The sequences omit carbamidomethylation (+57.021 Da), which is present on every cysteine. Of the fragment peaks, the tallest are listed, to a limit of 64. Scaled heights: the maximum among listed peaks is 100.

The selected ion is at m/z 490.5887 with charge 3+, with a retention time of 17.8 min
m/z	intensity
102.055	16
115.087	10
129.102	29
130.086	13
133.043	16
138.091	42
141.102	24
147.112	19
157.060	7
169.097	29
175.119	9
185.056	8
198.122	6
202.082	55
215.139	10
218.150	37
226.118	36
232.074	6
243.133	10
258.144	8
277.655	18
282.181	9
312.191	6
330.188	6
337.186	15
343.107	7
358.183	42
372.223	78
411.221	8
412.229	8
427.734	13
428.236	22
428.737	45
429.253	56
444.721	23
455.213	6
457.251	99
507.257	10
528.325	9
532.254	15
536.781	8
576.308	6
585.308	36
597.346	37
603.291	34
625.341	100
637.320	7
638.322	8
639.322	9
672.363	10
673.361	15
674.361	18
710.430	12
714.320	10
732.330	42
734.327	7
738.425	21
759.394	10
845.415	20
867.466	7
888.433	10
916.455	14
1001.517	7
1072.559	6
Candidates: {"SNVPALEACPQKR": "90%"}
PTMs: only the fixed ones
Precursor mass error: -0.9 ppm
Share of listed intensity explained: 17%
Cleavages seen: 8 of 12
Neutral mass: 1468.744 Da
Order not shown by the fragments: S1-N2, A8-C9, P10-K12
Ion assignments: imm E = 102.055; imm C(cam) = 133.043; y1 = 175.119; b2-NH3 = 185.056; b2 = 202.082; y7^2 = 444.721; y4 = 528.325; y9^2 = 536.781; y10-H2O^2 = 576.308; y10^2 = 585.308; b12-H2O^2 = 639.322; y6 = 759.394; y7 = 888.433; y8 = 1001.517; y9 = 1072.559

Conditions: Proteins were digested with trypsin. Frag. method: HCD.